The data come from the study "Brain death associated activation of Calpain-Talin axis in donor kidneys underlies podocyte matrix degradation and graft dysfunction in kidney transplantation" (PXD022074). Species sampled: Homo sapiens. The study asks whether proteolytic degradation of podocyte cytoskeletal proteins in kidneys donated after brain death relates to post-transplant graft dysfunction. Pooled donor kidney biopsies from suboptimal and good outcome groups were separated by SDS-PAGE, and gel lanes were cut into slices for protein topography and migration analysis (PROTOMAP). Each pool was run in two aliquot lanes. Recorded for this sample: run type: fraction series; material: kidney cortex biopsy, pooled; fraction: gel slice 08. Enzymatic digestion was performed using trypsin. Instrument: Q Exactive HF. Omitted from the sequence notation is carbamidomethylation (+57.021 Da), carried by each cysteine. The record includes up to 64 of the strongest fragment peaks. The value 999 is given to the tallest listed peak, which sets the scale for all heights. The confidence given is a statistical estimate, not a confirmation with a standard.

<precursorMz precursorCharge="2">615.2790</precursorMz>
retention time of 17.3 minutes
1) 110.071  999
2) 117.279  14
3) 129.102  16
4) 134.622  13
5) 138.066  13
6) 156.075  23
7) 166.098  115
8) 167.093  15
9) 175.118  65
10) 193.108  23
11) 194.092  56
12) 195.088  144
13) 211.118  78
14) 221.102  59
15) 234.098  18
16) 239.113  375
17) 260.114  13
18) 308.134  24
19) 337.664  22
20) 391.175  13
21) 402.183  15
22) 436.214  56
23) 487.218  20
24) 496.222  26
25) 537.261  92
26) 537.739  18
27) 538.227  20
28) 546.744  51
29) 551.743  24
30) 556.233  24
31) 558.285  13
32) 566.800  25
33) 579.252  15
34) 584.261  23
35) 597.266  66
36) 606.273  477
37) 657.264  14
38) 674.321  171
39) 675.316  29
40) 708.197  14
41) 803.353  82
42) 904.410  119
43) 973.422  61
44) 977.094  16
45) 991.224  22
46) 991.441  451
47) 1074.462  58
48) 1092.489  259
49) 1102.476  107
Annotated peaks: 110.071 = imm. H, 606.273 = precursor-H2O²⁺, 991.441 = y9, 239.113 = b2, 1092.489 = y10, 674.321 = y6, 904.410 = y8, 537.261 = y5, 803.353 = y7, 211.118 = a2, 175.118 = y1, 973.422 = y9-H2O, 221.102 = b2-H2O, 436.214 = y4, 546.744 = y10²⁺, 496.222 = y9²⁺, 556.233 = b5, 308.134 = b3-H2O, 337.664 = y6²⁺, 538.227 = b5-H2O, 487.218 = y9-H2O²⁺, 537.739 = y10-H2O²⁺, 402.183 = y7²⁺
Top candidate: HTSTEHTSSSR
Certainty: almost certain
Alternative assignments: none
Precursor error: +0.2 ppm | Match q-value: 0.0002 | From protein: Complement component C7 (C7, P10643) | Protein positions: 210-220 | Organism: Homo sapiens